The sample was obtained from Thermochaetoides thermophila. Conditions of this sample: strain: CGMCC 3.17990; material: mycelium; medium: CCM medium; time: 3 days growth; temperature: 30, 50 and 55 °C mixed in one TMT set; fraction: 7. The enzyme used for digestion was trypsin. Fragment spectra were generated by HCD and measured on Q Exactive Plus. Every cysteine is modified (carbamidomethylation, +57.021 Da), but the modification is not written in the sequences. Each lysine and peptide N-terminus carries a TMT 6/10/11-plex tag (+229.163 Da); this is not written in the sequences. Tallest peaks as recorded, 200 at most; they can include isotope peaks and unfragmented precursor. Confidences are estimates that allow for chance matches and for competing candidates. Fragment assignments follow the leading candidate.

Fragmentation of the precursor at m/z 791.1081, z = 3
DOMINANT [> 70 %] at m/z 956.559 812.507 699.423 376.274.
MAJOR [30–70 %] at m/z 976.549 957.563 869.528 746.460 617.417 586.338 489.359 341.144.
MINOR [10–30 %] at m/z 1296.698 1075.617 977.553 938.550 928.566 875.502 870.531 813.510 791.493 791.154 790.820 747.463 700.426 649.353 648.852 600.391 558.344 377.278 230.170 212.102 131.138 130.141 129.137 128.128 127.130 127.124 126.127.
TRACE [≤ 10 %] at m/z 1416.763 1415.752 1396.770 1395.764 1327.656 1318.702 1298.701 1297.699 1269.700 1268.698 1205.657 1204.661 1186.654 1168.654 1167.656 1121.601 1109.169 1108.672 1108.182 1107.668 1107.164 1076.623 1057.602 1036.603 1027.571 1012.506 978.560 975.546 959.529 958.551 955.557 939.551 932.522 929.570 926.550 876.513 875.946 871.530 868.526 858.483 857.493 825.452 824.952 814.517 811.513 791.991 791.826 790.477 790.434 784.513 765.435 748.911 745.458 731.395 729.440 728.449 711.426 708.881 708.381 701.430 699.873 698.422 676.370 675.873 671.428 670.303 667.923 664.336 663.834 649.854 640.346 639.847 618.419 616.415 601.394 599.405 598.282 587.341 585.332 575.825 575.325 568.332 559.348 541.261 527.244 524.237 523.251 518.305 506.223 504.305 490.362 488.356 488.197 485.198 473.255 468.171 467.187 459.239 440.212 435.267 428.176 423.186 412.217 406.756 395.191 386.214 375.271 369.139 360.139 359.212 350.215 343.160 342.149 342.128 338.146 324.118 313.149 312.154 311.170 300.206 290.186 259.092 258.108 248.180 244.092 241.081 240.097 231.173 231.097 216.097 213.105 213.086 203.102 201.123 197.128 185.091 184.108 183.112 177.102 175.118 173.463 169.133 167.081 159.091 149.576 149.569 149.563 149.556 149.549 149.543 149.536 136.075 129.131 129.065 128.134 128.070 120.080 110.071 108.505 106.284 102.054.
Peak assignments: 376.27 is y1 | 489.36 is y2 | 617.42 is y3 | 746.46 is y4 | 875.50 is y5 | 976.55 is y6 | 1075.62 is y7 | 1204.66 is y8 | 1318.70 is y9 | 1415.75 is y10 | 708.38 is y10^2+ | 359.21 is b1 | 473.26 is b2 | 586.34 is b3 | 699.42 is b4 | 812.51 is b5 | 869.53 is b6 | 956.56 is b7 | 1167.66 is b9 | 1296.70 is b10 | 1395.76 is b11 | 599.41 is y3-18 | 600.39 is y3-17 | 728.45 is y4-18 | 857.49 is y5-18 | 858.48 is y5-17 | 959.53 is y6-17 | 1057.60 is y7-18 | 1186.65 is y8-18 | 699.87 is y10-17^2+ | 568.33 is b3-18 | 938.55 is b7-18 | 558.34 is a3 | 671.43 is a4 | 784.51 is a5 | 928.57 is a7 | 1268.70 is a10 | 167.08 is internal-SP-18 | 183.11 is internal-VT-18 | 184.11 is internal-PN-28 | 185.09 is internal-SP | 201.12 is internal-VT | 203.10 is internal-TE-28 | 212.10 is internal-PN | 213.09 is internal-TE-18 | 216.10 is internal-NE-28 | 231.10 is internal-TE | 240.10 is internal-EQ-18 | 241.08 is internal-EE-18 | 244.09 is internal-NE | 258.11 is internal-EQ | 259.09 is internal-EE | 341.14 is internal-PNE | 342.13 is internal-TEE-18 | 343.16 is internal-NEV | 360.14 is internal-TEE | 428.18 is internal-SPNE | 440.21 is internal-PNEV | 488.20 is internal-TEEQ | 541.26 is internal-PNEVT | 670.30 is internal-PNEVTE | 102.05 is E immonium | 230.17 is whole tag | 126.13 is tag reporter | 127.12 is tag reporter | 127.13 is tag reporter | 128.13 is tag reporter | 128.13 is tag reporter | 129.13 is tag reporter | 129.14 is tag reporter | 130.14 is tag reporter | 131.14 is tag reporter | 213.11 is internal-PN 13C | 231.17 is whole tag 13C | 342.15 is internal-PNE 13C | 377.28 is y1 13C | 490.36 is y2 13C | 559.35 is a3 13C | 587.34 is b3 13C | 601.39 is y3-17 13C | 618.42 is y3 13C | 700.43 is b4 13C | 701.43 is b4 13C2 | 708.88 is y10^2+ 13C | 747.46 is y4 13C | 813.51 is b5 13C | 814.52 is b5 13C2 | 870.53 is b6 13C | 871.53 is b6 13C2 | 876.51 is y5 13C | 929.57 is a7 13C | 939.55 is b7-18 13C | 957.56 is b7 13C | 977.55 is y6 13C | 978.56 is y6 13C2 | 1076.62 is y7 13C | 1168.65 is b9 13C | 1205.66 is y8 13C | 1269.70 is a10 13C | 1297.70 is b10 13C | 1298.70 is b10 13C2 | 1396.77 is b11 13C | 1416.76 is y10 13C
Best candidate: ENILLGSPNEVTEEQIK
Estimated probability: 99%
Other possibilities: n/a
Mods: only the fixed ones
Mass error: -1.0 ppm
Matched intensity: 78%
Backbone bonds with an ion: 16 of 16
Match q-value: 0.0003
Species: Chaetomium thermophilum
Neutral mass: 2370.302 Da